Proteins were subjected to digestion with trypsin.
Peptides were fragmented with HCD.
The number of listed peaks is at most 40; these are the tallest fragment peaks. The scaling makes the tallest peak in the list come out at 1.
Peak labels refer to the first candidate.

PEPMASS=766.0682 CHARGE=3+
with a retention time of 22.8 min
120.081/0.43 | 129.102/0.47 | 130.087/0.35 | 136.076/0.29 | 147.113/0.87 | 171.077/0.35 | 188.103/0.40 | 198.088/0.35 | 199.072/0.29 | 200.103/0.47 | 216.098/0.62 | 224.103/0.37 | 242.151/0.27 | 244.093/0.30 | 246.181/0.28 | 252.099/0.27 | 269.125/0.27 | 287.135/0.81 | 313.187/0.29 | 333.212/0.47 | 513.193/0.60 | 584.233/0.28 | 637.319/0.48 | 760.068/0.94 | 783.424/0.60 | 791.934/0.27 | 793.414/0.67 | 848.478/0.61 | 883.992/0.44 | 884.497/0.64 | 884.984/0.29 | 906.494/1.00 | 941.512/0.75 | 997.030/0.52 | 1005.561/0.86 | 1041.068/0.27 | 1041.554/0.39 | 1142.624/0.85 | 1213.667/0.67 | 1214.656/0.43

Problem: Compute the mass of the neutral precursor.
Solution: Multiplying (m/z − 1.00728) by 3 gives a neutral mass of 2295.183 Da.

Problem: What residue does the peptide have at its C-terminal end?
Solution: Lysine (K).

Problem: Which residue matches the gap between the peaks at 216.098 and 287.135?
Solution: A difference of 71.037 is observed; it matches alanine (A), residue mass 71.037.

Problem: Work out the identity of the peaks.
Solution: 129.102 [y1-H2O]; 130.087 [y1-NH3]; 147.113 [y1]; 188.103 [a2]; 198.088 [b2-H2O]; 199.072 [b2-NH3]; 200.103 [int AQ]; 216.098 [b2]; 242.151 [int LQ]; 244.093 [int QD]; 246.181 [y2]; 269.125 [b3-H2O]; 287.135 [b3]; 313.187 [int ALQ]; 333.212 [y3]; 513.193 [b5-NH3]; 584.233 [b6-NH3]; 637.319 [b12-H2O(2+)]; 760.068 [precursor-H2O(3+)]; 783.424 [y14-NH3(2+)]; 791.934 [y14(2+)]; 793.414 [y7]; 848.478 [y15(2+)]; 883.992 [y16(2+)]; 884.497 [y16(2+)+i]; 906.494 [y8]; 941.512 [y17(2+)]; 997.030 [y18-NH3(2+)]; 1005.561 [y9]; 1041.068 [y19(2+)]; 1142.624 [y10]; 1213.667 [y11]

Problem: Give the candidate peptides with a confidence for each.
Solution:
#1 QSAQDALQQLAHVLSLMESVK, confident

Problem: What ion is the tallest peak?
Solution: m/z 906.494 = y8; the last 8 residues (LSLMESVK), charge 1+.

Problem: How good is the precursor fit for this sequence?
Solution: m/z (calc) = 766.0704; error = -2.8 ppm.

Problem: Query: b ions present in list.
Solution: b2 and b3.

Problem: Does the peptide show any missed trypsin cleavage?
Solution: No, none.